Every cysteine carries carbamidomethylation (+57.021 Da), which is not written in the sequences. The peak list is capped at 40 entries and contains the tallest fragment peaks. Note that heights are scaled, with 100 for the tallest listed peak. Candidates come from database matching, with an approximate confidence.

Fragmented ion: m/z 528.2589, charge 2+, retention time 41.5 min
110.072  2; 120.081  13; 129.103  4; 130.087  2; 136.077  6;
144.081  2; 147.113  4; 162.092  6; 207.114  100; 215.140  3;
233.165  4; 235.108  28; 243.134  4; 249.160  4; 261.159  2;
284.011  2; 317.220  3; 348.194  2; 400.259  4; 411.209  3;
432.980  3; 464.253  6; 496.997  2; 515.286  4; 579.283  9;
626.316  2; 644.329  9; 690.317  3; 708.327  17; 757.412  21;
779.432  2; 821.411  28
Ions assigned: {"imm. F": 120.081, "y(1)-H2O": 129.103, "y(1)-NH3": 130.087, "y(1)": 147.113, "a(2)": 207.114, "LE-CO internal": 215.140, "FL-CO internal": 233.165, "b(2)": 235.108, "LE internal": 243.134, "FL internal": 261.159, "y(3)": 317.220, "b(3)": 348.194, "y(4)-CH4SO": 400.259, "y(7)++": 411.209, "y(4)": 464.253, "y(5)-CH4SO": 515.286, "y(5)": 579.283, "y(6)-CH4SO": 644.329, "y(6)-H2O": 690.317, "y(6)": 708.327, "y(7)-CH4SO": 757.412, "y(7)": 821.411}
Putative IDs:
1) SFLEDM[+15.9949]GLK - very high, 99%
PTMs: oxidation on M6
Elemental formula: C46H74N10O16S
Explained intensity: 90%
Protein: Alpha-2-macroglobulin (A2M, P01023)
Location: 668-676
Precursor neutral mass: 1054.503 Da

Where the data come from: The biological material was derived from Homo sapiens. Ions fragmented via HCD.